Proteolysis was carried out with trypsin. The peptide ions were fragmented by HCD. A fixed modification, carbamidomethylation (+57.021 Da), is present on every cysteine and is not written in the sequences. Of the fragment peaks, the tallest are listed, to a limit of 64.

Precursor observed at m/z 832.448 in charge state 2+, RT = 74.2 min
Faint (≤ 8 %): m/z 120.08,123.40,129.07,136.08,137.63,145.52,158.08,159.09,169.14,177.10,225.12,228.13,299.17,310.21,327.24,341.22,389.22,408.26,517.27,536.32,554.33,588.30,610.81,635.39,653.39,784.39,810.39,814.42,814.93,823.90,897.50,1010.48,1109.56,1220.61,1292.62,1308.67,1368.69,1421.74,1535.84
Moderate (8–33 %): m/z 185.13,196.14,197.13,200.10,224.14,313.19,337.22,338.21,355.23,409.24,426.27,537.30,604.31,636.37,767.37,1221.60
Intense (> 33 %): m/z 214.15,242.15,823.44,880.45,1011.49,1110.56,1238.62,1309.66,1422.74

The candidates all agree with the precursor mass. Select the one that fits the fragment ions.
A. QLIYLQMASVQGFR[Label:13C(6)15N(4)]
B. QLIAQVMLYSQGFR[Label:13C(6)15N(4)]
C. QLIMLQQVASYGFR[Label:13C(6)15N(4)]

QLIAQVMLYSQGFR[Label:13C(6)15N(4)], option B.

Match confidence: near certain, 99%
Fragment assignments: y1 = 185.13, y3 = 389.22, y4 = 517.27, y5 = 604.31, y6 = 767.37, y7 = 880.45, y8 = 1011.49, y9 = 1110.56, y10 = 1238.62, y11 = 1309.66, y12 = 1422.74, y13 = 1535.84, b2 = 242.15, b3 = 355.23, b4 = 426.27, b5 = 554.33, b6 = 653.39, y10-H2O = 1220.61, y10-NH3 = 1221.60, y10-H2O^2+ = 610.81, y11-NH3 = 1292.62, b2-H2O = 224.14, b2-NH3 = 225.12, b3-H2O = 337.22, b3-NH3 = 338.21, b4-H2O = 408.26, b4-NH3 = 409.24, b5-H2O = 536.32, b5-NH3 = 537.30, b6-NH3 = 636.37, a2 = 214.15, a3 = 327.24, precursor-H2O^2+ = 823.44, internal AQ = 200.10, internal QV = 228.13, internal AQV = 299.17, internal IAQ = 313.19